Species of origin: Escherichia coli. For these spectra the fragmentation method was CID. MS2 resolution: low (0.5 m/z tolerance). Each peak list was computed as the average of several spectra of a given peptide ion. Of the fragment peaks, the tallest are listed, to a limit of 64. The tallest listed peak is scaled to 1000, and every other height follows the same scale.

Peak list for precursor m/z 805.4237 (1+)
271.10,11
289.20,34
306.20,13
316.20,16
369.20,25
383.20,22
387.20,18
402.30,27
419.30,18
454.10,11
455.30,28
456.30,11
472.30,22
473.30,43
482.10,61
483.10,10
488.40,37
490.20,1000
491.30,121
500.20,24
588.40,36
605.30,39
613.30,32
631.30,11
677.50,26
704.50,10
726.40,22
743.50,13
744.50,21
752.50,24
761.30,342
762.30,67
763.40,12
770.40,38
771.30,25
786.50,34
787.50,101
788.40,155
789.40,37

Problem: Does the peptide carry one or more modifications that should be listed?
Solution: No modification to report.

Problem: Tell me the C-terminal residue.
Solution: Arginine, i.e. R.

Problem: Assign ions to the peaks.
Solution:
490.20 y4
787.50 parent-18
788.40 parent-17
491.30 y4 iso1

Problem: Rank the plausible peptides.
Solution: TVDALMR
Estimated probability: 99%